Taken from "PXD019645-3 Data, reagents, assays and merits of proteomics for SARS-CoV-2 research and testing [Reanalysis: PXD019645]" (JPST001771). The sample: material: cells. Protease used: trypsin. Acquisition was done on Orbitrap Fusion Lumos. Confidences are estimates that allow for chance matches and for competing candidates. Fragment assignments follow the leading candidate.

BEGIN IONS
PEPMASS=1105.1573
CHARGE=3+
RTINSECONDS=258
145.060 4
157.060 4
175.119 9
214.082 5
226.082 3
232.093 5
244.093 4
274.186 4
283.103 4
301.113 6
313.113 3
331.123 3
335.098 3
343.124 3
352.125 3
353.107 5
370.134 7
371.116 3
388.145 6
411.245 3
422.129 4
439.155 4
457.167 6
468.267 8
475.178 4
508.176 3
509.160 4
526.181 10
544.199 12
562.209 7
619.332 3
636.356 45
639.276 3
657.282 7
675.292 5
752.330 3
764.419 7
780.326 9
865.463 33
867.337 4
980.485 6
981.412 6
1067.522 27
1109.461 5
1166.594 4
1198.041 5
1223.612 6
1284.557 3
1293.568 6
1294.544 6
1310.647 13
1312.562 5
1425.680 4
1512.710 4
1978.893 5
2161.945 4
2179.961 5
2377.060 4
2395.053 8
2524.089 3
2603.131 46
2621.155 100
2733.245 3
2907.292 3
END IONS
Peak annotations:
- 175.119: y1
- 274.186: y2
- 411.245: y3
- 468.267: y4
- 636.356: y6
- 764.419: y7
- 865.463: y8
- 980.485: y9
- 1067.522: y10
- 1166.594: y11
- 1223.612: y12
- 1310.647: y13
- 1425.680: y14
- 1512.710: y15
- 1978.893: y19
- 2179.961: y21
- 2395.053: y23
- 1198.041: y23^2
- 2524.089: y24
- 2621.155: y25
- 145.060: b2
- 232.093: b3
- 780.326: b16^2
- 619.332: y6-NH3
- 2161.945: y21-H2O
- 2377.060: y23-H2O
- 2603.131: y25-H2O
- 214.082: b3-H2O
- 301.113: b4-H2O
- 388.145: b5-H2O
- 475.178: b6-H2O
- 562.209: b7-H2O
- 675.292: b8-H2O
- 313.113: internal QSD-H2O
- 331.123: internal QSD
Peptide call: SGSSSSSIPESQSNHSNQSDSGVSDTQPAGHVR
Match probability: 0.99
Next best: -
Modified residues: none; Mass error: +0.8 ppm; Matched intensity: 75%; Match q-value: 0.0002; Neutral mass: 3312.450 Da; Order taken from the database: S1-G2, S4-I8, S11-Q12, S13-N14, H15-S16, N17-Q18, P28-A29